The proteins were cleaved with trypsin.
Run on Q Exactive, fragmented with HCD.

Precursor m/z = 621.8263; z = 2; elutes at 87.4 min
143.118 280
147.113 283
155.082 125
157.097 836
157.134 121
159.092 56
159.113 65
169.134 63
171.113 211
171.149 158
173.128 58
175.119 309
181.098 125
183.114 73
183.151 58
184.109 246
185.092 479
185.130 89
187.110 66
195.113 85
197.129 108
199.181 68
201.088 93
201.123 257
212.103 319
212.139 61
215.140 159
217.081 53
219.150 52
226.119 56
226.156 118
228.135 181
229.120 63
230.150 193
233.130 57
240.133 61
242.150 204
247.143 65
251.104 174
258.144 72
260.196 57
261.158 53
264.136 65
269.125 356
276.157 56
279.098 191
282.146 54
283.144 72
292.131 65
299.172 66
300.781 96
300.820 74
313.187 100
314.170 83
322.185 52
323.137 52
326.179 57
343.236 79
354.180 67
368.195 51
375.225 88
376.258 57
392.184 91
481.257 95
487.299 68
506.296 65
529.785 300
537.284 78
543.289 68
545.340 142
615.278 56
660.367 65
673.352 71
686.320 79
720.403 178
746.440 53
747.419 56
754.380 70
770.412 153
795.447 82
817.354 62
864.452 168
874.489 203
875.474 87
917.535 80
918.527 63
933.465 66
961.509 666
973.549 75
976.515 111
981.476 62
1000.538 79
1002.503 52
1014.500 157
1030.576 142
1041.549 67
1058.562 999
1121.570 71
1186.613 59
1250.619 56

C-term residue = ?
Arginine [R].

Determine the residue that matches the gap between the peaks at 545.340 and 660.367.
The distance between the peaks is 115.027, which fits the residue mass of aspartate (D), 115.027.

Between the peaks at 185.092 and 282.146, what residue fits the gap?
The peaks are 97.054 apart, matching proline (P) with residue mass 97.053.

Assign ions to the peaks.
y1: 175.119
y5: 545.340
y6: 660.367
y8: 864.452
y9: 961.509
y9 2+: 481.257
y10: 1058.562
y10 2+: 529.785
b2: 185.092
b3: 282.146
b3-H2O: 264.136
a2: 157.097

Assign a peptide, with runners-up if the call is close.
{"SPPPGFDSVIAR": "very high"}
Likely co-fragmented peptide: VAGALAEEGM[+15.9949]GLEEITKK (3+, m/z 621.33): y1 147.113, b2 171.113, b3 228.135, b4 299.172, y3 376.258, y6 747.419, y8 917.535